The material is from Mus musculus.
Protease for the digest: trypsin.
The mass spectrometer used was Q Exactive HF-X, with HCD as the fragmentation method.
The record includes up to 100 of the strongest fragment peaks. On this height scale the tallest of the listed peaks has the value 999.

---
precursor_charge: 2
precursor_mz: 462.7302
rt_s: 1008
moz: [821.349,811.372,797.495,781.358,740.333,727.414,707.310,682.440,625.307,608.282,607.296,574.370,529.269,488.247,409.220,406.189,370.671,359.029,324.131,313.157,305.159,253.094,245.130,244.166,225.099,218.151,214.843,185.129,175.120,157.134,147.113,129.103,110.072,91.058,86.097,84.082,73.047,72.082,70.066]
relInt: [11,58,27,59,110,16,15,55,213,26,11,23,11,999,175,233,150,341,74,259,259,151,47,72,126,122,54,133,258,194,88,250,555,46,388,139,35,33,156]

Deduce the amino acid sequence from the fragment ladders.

From precursor m/z 462.7302 and charge 2+, the neutral mass comes to 923.446 Da.

y ladder as read from the C-terminus, with water plus a proton (19.018) as the base:
y1 175.120: +156.102 = R
y 488.247: +313.127 = a gap, not read here
y 625.307: +137.060 = H
y 740.333: +115.026 = D
y 811.372: +71.039 = A
From the last y ion to the intact peptide (MH+): 113.08 = L/I

What the steps support is LADH[gap 313.127]R; they leave the rest open. L is written for L/I.

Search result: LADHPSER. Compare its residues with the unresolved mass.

313.127: PSE, 313.127 by calculation
Calculated mass 923.446 Da; observed 923.446 Da.

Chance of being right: 99%
Identified fragments: [(70.066, "imm P"), (86.097, "imm L/I"), (110.072, "imm H"), (157.134, "a2"), (175.120, "y1"), (185.129, "b2"), (225.099, "int(DH-CO)"), (253.094, "int(DH)"), (313.157, "y5 2+"), (324.131, "int(ADH)"), (370.671, "y6 2+"), (406.189, "y7 2+"), (488.247, "y4"), (607.296, "y5-H2O"), (608.282, "y5-NH3"), (625.307, "y5"), (740.333, "y6"), (811.372, "y7")]